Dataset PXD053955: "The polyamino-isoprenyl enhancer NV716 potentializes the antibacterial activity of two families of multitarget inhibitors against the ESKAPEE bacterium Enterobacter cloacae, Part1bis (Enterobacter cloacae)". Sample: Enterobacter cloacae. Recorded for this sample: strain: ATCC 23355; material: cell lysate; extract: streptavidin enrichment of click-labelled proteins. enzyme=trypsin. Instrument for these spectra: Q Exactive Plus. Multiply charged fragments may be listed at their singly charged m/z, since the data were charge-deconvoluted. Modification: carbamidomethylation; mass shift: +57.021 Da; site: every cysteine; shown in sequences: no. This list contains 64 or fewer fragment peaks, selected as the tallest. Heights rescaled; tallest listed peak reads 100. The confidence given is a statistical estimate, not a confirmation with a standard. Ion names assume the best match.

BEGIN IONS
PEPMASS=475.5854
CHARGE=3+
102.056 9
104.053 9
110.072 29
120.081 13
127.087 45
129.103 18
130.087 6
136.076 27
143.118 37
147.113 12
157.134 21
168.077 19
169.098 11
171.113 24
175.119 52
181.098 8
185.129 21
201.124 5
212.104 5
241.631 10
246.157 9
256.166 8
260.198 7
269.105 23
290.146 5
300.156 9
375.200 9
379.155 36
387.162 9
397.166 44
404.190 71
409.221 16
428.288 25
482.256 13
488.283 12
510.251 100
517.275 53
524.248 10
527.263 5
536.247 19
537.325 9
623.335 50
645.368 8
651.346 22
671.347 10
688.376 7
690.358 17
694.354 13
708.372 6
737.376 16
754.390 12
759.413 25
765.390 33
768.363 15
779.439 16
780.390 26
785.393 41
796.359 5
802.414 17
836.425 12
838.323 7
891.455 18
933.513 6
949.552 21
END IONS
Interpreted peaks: 175.12 -> y1+ +R, 290.15 -> y2+ +D, 404.19 -> y3+ +N, 517.28 -> y4+ +I, 688.38 -> y5+ +K(carb), 802.41 -> y6+ +N, 269.11 -> b2+ +HM, 397.17 -> b3+ +Q, 510.25 -> b4+ +I, 623.34 -> b5+ +I, 737.38 -> b6+ +N, 387.16 -> y3-NH3+, 671.35 -> y5-NH3+, 785.39 -> y6-NH3+, 379.16 -> b3-H2O+, 891.46 -> b7-NH3+, 482.26 -> a4+, 104.05 -> Imm-M, 110.07 -> Imm-H
Matches:
1. HMQIINK(carb)INDR, 0.90
Modified residues: carbamylation on K7
Chemical formula: C59H101N21O18S
Calculated monoisotopic mass: 1423.7354 Da
Share of listed intensity explained: 47%
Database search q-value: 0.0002